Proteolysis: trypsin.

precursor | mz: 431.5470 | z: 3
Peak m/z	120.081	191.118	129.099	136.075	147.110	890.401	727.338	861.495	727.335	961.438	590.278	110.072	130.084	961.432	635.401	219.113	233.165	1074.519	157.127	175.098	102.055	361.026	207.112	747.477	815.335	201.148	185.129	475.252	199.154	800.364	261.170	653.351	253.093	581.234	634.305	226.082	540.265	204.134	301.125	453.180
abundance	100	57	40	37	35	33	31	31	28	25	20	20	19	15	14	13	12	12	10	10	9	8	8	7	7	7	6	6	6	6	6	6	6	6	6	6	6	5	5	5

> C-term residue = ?
That is lysine (K).

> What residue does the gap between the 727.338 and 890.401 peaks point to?
Gap: 163.063 | Match: tyrosine (Y) | Residue mass: 163.063

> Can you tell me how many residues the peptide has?
Number of residues: 11.

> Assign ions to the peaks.
- 102.055: immonium E
- 110.072: immonium H
- 120.081: immonium F
- 130.084: y(1)-NH3
- 136.075: immonium Y
- 147.110: y(1)
- 185.129: int(IA)
- 191.118: a(2)
- 219.113: b(2)
- 253.093: int(HD)
- 475.252: y(4)
- 590.278: y(5)
- 727.338: y(6)
- 890.401: y(7)
- 961.438: y(8)
- 1074.519: y(9)

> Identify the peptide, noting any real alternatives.
AFIAYHDEAQK 0.99

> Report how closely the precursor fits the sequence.
The calculated m/z is 431.5472, so the error is -0.4 ppm.

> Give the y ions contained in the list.
y1, y4, y5, y6, y7, y8 and y9.